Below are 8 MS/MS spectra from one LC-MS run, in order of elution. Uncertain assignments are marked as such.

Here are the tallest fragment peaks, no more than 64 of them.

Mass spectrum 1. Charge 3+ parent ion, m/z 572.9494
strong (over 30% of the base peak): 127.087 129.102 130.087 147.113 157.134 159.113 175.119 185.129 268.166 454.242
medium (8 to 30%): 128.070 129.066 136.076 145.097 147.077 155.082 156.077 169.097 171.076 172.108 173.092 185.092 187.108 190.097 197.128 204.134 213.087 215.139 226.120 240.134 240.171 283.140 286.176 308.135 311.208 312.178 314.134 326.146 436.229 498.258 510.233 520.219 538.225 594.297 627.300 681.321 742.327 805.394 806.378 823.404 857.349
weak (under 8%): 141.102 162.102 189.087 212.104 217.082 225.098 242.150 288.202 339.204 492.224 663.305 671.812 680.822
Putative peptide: ALTAPDTSHPNGTP(ox)GHK
Reliability: very low
Competing matches: ALTAPDTSHPNGTPGH(ox)K [very low]
Precursor neutral mass: 1715.826 Da
Fragment annotation under the best match: [(147.113, "y1"), (454.242, "y4"), (823.404, "y8"), (680.822, "y13²⁺"), (185.129, "b2"), (286.176, "b3"), (129.102, "y1-H2O"), (130.087, "y1-NH3"), (436.229, "y4-H2O"), (594.297, "y6-H2O"), (805.394, "y8-H2O"), (806.378, "y8-NH3"), (671.812, "y13-H2O²⁺"), (268.166, "b3-H2O"), (339.204, "b4-H2O"), (157.134, "a2"), (308.135, "int. P(ox)GH"), (314.134, "int. PDT"), (326.146, "int. TSH"), (538.225, "int. PDTSH"), (681.321, "y13²⁺ isotope")]

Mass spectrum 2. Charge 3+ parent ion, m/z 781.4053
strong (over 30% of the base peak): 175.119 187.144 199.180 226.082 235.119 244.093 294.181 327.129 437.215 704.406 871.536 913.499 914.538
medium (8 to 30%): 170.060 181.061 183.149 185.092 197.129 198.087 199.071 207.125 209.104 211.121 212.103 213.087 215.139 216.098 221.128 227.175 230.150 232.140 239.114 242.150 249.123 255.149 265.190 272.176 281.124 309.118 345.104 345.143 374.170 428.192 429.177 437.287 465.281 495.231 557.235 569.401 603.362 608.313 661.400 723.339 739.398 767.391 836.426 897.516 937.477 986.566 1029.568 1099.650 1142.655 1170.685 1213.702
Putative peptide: ENTFTLGTQHALDPLTTVK(carb)GR
Reliability: fairly high
Competing matches: none
Formula: C101H164N30O34; Theoretical neutral mass: 2341.2026 Da; Precursor neutral mass: 2341.194 Da
Fragment annotation: [(175.119, "y1"), (232.140, "y2"), (603.362, "y5"), (704.406, "y6"), (914.538, "y8"), (1029.568, "y9"), (1142.655, "y10"), (1213.702, "y11"), (244.093, "b2"), (345.143, "b3"), (897.516, "y8-NH3"), (226.082, "b2-H2O"), (327.129, "b3-H2O"), (216.098, "a2"), (437.215, "int. HALD")]

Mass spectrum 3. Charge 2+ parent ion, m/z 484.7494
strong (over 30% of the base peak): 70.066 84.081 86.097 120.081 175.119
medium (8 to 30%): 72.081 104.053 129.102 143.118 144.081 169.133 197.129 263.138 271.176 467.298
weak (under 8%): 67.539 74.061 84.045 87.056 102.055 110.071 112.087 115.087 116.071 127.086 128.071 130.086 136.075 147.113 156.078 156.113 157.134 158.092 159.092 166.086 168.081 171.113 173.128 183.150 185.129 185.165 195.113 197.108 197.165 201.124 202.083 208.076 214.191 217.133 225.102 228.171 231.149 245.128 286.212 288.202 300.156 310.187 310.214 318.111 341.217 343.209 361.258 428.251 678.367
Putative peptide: unassigned
Precursor neutral mass: 967.484 Da

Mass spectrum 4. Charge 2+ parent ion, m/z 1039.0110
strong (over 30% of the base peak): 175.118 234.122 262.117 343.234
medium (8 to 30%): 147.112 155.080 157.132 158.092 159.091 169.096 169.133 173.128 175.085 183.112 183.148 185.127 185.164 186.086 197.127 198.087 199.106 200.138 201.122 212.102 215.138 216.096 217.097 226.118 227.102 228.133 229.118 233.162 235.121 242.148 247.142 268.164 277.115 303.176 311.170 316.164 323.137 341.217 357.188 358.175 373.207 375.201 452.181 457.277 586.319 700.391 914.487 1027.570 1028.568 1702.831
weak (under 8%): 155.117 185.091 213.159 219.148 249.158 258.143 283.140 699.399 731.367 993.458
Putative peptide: NFLSGSDDN(deam)VISQIENPVK
Reliability: medium
Competing matches: NFLSGSDDNVISQIENPVK via the M+1 peak [very low]
Precursor neutral mass: 2076.007 Da
Fragment annotation under the best match: [(147.112, "y1"), (343.234, "y3"), (457.277, "y4"), (586.319, "y5"), (699.399, "y6"), (914.487, "y8"), (1027.570, "y9"), (1702.831, "y16"), (262.117, "b2"), (375.201, "b3"), (357.188, "b3-H2O"), (358.175, "b3-NH3"), (234.122, "a2"), (258.143, "int. LSG"), (311.170, "int. NPV"), (1028.568, "y9 isotope")]

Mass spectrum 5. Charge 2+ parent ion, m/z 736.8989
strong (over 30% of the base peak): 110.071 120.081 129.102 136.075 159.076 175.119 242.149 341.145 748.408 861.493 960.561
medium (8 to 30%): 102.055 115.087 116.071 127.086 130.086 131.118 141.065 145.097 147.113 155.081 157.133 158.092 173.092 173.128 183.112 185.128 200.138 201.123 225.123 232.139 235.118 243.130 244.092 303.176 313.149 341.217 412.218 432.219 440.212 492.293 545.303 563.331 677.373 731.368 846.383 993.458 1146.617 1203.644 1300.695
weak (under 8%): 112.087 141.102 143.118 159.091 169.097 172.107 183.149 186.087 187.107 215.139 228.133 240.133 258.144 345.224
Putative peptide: ATPGE(cam)VLANAFGLR
Reliability: medium
Competing matches: none
Precursor neutral mass: 1471.783 Da
Fragment annotation: [(175.119, "y1"), (345.224, "y3"), (492.293, "y4"), (563.331, "y5"), (677.373, "y6"), (748.408, "y7"), (861.493, "y8"), (960.561, "y9"), (1146.617, "y10"), (1203.644, "y11"), (1300.695, "y12"), (173.092, "b2"), (158.092, "y1-NH3"), (155.081, "b2-H2O"), (145.097, "a2"), (242.149, "a3"), (341.145, "int. PGE(cam)"), (440.212, "int. PGE(cam)V"), (112.087, "R-NH3 immonium"), (120.081, "F immonium")]

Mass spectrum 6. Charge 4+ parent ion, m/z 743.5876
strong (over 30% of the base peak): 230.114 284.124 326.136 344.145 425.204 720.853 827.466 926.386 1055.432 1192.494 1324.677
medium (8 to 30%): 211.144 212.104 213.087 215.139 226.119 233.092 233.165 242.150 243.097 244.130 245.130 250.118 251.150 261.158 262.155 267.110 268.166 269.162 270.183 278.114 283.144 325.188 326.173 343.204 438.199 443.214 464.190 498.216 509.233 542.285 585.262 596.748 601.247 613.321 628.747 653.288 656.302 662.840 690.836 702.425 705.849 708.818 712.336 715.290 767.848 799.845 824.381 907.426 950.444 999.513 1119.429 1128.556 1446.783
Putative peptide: (carb)-APADKFYNYFLTQLHEM(ox)QNHC(cam)ER
Reliability: very low
Competing matches: none
Precursor neutral mass: 2970.321 Da
Fragment annotation: [(464.190, "y3"), (601.247, "y4"), (715.290, "y5"), (1119.429, "y8"), (628.747, "y9²⁺"), (799.845, "y12²⁺"), (212.104, "b2"), (283.144, "b3"), (950.444, "b8"), (926.386, "y7-CH4SO"), (1055.432, "y8-CH4SO"), (1192.494, "y9-CH4SO"), (596.748, "y9-CH4SO²⁺"), (767.848, "y12-CH4SO²⁺"), (509.233, "b5-NH3"), (656.302, "b6-NH3")]

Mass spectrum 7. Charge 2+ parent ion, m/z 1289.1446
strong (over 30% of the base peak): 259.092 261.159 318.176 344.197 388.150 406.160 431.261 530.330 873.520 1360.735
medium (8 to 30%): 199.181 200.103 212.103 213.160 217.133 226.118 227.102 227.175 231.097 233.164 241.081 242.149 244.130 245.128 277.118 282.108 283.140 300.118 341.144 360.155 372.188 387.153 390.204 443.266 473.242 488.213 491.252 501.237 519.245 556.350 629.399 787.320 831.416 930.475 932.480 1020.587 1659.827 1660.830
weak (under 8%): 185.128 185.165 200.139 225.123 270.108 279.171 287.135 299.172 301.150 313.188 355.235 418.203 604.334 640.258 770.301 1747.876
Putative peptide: EEFLIQASPSDPENFPFVVLGNK
Reliability: low
Competing matches: EEFLIQASPSDPENFPFVVIGNK [low]
Precursor neutral mass: 2576.275 Da
Fragment annotation under the best match: [(261.159, "y2"), (318.176, "y3"), (431.261, "y4"), (530.330, "y5"), (629.399, "y6"), (873.520, "y8"), (1020.587, "y9"), (1360.735, "y12"), (1659.827, "y15"), (259.092, "b2"), (406.160, "b3"), (519.245, "b4"), (831.416, "b7"), (244.130, "y2-NH3"), (301.150, "y3-NH3"), (241.081, "b2-H2O"), (388.150, "b3-H2O"), (501.237, "b4-H2O"), (231.097, "a2"), (491.252, "a4"), (185.165, "int. VL-CO"), (199.181, "int. LI-CO"), (200.103, "int. QA"), (213.160, "int. VL"), (217.133, "int. FP-CO"), (227.102, "int. PE"), (227.175, "int. LI"), (242.149, "int. IQ"), (245.128, "int. FP"), (277.118, "int. EF"), (282.108, "int. PSD-H2O"), (287.135, "int. QAS"), (300.118, "int. PSD"), (313.188, "int. IQA"), (341.144, "int. PEN"), (344.197, "int. PFV"), (355.235, "int. LIQ"), (387.153, "int. SPSD"), (390.204, "int. EFL"), (443.266, "int. PFVV"), (488.213, "int. PENF"), (556.350, "int. PFVVL"), (640.258, "int. PSDPEN"), (1660.830, "y15 isotope")]

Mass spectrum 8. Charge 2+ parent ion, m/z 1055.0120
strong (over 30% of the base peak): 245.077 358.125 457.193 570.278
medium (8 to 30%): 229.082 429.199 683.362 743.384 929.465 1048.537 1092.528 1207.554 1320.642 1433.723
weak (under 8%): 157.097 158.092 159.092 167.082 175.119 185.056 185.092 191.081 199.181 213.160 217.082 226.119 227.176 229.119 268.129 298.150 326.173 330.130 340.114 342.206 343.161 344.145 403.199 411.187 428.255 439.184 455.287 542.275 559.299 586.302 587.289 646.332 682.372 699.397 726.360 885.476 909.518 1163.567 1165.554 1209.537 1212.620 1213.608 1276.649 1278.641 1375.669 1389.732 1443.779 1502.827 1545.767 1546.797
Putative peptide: YDPSTGIYGMDFFVVLER
Reliability: low
Competing matches: none
Precursor neutral mass: 2108.009 Da
Fragment annotation: [(175.119, "y1"), (909.518, "y7"), (1212.620, "y10"), (1375.669, "y11"), (1545.767, "y13"), (158.092, "y1-NH3")]

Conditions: The peptides result from digestion with trypsin. Tandem mass spectra were obtained by HCD.